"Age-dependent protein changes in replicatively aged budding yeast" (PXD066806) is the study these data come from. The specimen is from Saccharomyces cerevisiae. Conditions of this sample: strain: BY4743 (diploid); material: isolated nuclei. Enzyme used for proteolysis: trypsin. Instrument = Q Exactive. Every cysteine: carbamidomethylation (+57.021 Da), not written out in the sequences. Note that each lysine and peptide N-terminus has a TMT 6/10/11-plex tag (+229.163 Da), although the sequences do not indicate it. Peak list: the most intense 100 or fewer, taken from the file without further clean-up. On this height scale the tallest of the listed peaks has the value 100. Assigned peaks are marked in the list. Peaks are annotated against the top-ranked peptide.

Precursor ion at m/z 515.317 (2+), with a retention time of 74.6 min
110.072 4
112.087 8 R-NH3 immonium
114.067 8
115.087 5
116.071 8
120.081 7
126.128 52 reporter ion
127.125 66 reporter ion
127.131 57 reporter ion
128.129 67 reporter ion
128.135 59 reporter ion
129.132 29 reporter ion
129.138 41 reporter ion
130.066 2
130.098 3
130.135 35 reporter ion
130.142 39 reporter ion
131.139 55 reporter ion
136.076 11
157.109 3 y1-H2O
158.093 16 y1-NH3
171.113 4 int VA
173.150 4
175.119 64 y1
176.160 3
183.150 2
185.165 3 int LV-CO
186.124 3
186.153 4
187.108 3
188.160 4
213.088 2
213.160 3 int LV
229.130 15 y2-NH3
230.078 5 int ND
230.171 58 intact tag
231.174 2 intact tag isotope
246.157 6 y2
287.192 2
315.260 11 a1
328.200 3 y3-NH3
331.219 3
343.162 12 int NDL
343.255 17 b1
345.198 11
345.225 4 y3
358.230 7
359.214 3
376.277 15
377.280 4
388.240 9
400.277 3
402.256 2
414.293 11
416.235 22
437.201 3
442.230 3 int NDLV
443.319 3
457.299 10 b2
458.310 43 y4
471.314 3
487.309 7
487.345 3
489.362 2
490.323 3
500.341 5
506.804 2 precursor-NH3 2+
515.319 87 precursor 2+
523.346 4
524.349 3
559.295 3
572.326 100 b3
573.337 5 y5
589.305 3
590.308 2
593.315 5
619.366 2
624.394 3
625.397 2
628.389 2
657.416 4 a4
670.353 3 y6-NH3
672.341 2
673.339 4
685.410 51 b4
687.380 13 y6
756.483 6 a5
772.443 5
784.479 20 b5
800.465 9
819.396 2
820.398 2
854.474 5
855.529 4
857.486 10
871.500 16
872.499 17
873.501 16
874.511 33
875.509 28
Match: LNDLVAR
Conf.: 99%
Mods: only the fixed ones; Chemical formula: C42[13C]4H81N12[15N]O13; Calculated monoisotopic mass: 1028.6181 Da; Explained intensity: 74%; Species: Saccharomyces cerevisiae; Measured neutral mass: 1028.619 Da; Specificity: one end was not made by the enzyme